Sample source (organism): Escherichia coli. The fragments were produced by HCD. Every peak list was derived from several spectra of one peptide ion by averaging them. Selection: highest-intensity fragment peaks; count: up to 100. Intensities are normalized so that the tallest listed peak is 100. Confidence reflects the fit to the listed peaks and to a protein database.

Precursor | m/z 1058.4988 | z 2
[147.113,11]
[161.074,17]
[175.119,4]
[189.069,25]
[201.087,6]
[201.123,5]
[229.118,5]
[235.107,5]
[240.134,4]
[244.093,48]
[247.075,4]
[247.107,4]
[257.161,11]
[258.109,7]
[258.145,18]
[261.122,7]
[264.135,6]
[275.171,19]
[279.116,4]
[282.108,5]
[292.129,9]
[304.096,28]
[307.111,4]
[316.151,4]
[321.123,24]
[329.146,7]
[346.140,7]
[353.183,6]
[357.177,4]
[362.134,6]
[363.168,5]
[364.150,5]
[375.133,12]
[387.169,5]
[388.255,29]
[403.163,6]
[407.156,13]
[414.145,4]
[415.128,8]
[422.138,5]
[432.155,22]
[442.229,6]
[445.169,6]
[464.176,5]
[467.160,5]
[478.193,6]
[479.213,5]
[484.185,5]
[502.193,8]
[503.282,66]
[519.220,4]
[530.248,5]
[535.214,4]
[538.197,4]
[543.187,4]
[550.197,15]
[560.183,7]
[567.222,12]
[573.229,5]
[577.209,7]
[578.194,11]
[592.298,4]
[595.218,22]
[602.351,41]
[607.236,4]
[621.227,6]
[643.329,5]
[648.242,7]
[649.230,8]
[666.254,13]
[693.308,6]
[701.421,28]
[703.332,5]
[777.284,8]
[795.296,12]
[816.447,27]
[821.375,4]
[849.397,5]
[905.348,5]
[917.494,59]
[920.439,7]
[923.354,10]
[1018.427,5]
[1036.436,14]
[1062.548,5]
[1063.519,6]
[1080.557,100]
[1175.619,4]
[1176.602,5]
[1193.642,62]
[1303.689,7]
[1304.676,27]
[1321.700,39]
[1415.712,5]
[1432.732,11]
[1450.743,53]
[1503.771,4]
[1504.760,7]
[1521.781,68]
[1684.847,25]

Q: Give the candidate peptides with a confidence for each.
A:
1. GMDQYAEQLYTDVVDLQK 0.99

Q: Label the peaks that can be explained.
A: 1080.56 (y9), 1521.78 (y13), 503.28 (y4), 1193.64 (y10), 917.49 (y8), 1450.74 (y12), 244.09 (internal DQ), 602.35 (y5), 1321.70 (y11), 388.26 (y3), 701.42 (y6), 304.10 (b3), 1304.68 (y11-NH3), 816.45 (y7), 1684.85 (y14), 189.07 (b2), 432.16 (b4), 595.22 (b5), 275.17 (y2), 258.15 (y2-NH3), 161.07 (a2), 1036.44 (b9), 666.25 (b6), 407.16 (internal DQY), 567.22 (a5), 795.30 (b7), 375.13 (internal MDQ), 257.16 (y2-H2O), 578.19 (b5-NH3), 1432.73 (y12-H2O), 147.11 (y1), 923.35 (b8), 292.13 (internal QY), 649.23 (b6-NH3), 415.13 (b4-NH3), 777.28 (b7-H2O), 1504.76 (y13-NH3), 329.15 (internal AEQ), 346.14 (internal YAE-H2O), 577.21 (b5-H2O), 1303.69 (y11-H2O), 648.24 (b6-H2O), 258.11 (internal EQ), 201.09 (internal AE), 264.14 (internal QY-CO), 478.19 (internal DQYA), 442.23 (internal AEQL), 479.21 (internal YTDV), 235.11 (internal YA), 1018.43 (b9-H2O), 905.35 (b8-H2O), 1062.55 (y9-H2O), 201.12 (internal DL-CO), 364.15 (internal YAE), 229.12 (internal DL), 363.17 (internal QYA), 357.18 (internal DLQ), 247.08 (internal MD), 414.15 (b4-H2O), 1503.77 (y13-H2O), 316.15 (internal TDV), 538.20 (internal MDQY)

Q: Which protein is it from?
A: Iron uptake system component EfeO (efeO, P0AB24), residues 231 to 248.